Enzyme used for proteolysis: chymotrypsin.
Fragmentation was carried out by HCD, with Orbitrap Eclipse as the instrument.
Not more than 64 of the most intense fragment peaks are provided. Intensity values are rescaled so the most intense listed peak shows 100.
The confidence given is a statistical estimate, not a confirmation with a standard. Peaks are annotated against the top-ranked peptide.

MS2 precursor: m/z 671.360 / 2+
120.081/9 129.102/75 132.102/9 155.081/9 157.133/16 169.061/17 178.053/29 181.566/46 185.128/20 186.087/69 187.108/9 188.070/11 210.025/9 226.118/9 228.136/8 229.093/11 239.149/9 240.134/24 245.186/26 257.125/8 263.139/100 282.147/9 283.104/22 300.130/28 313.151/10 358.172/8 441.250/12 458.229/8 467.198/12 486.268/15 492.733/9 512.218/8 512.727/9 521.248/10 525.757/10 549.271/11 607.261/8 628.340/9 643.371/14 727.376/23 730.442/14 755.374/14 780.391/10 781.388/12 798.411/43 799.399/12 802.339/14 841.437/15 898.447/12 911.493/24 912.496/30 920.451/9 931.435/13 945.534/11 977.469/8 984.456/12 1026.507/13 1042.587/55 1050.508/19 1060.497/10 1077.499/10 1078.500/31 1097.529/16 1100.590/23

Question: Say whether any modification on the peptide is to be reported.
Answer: No reportable modification.

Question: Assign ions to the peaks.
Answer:
y1: 132.102
y2: 245.186
y7: 730.442
y9: 945.534
y10: 1042.587
b2: 186.087
b3: 300.130
b11: 1097.529
b11++: 549.271
b2-NH3: 169.061
b3-NH3: 283.104
internal-GQA: 257.125
internal-PSQ: 313.151
internal-TGQA: 358.172

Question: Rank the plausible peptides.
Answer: ANNPSQKTGQALL
Estimated probability: 99%
Other candidates: nothing close

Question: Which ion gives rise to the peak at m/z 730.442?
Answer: The ion at m/z 730.442 is y7, corresponding to the last 7 residues (KTGQALL), charge 1+.